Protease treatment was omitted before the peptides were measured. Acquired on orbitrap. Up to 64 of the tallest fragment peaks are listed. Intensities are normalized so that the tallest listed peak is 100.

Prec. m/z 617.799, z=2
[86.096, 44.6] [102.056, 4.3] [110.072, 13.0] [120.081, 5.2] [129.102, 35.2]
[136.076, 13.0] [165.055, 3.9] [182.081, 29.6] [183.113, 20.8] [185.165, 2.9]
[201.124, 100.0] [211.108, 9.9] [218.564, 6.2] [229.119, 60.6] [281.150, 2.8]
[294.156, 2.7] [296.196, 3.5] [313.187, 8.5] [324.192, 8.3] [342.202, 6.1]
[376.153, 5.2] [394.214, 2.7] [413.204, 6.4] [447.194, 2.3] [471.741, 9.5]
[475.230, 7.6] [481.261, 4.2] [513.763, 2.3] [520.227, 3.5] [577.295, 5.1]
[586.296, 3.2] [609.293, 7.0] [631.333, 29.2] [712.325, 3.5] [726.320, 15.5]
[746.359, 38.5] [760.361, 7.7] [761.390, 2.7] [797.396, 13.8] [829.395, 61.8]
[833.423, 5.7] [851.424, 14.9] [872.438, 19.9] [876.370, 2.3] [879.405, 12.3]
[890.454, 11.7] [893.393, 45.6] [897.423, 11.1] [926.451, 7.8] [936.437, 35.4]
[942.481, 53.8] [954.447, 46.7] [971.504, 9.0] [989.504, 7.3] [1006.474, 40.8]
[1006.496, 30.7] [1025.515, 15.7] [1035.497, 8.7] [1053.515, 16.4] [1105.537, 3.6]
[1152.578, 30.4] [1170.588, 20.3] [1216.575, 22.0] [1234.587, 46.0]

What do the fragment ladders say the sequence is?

A neutral mass of 1233.583 Da follows from the precursor at m/z 617.799 with charge 2+.

y fragments, read from the C-terminus, starting with one water and one proton (19.018):
y1 182.081: +163.063 = Y
y2 281.150: +99.069 = V
y4 475.230: +194.080 = a gap that may be G + H (this step gives no order)
y5 631.333: +156.103 = R
y6 746.359: +115.026 = D
y7 893.393: +147.034 = M(+15.99)
y8 1006.474: +113.081 = L/I
y9 1105.537: +99.063 = V
MH+ minus the last y ion: 129.05 = E

b-ion series, N-terminus onward, starting at 1.007 (a proton):
b2 229.119: +228.112 = a gap that may be D + L/I, or E + V, or M + P (this step gives no order)
b3 342.202: +113.083 = L/I
b 760.361: +418.159 = an unread stretch
b 897.423: +137.062 = H
b 954.447: +57.024 = G
b 1053.515: +99.068 = V
What is left from the last b ion to MH+ less water: 163.07 = Y

Calculated mass 1233.581 Da; matched peptide EVIM[+15.9949]DRHGVY. The ladders do not distinguish L from I.

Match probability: 99%
Explained peaks: {"imm. L/I": 86.096, "a1+": 102.056, "imm. H": 110.072, "imm. Y": 136.076, "y1+": 182.081, "a2+": 201.124, "b2-H2O+": 211.108, "b2+": 229.119, "y2+": 281.150, "internal-HGV": 294.156, "b3-H2O+": 324.192, "b3+": 342.202, "internal-IM[+15.9949]D": 376.153, "y7++": 447.194, "y4+": 475.230, "p-NH3++": 609.293, "y5+": 631.333, "y6+": 746.359, "b6+": 760.361, "y7-CH4SO+": 829.395, "b7-CH4SO+": 833.423, "y7-NH3+": 876.370, "b7-H2O+": 879.405, "b8-CH4SO+": 890.454, "y7+": 893.393, "b7+": 897.423, "a8+": 926.451, "b8-H2O+": 936.437, "y8-CH4SO+": 942.481, "b8+": 954.447, "y8+": 1006.474, "a9+": 1025.515, "b9-H2O+": 1035.497, "b9+": 1053.515, "y9+": 1105.537, "p+": 1234.587}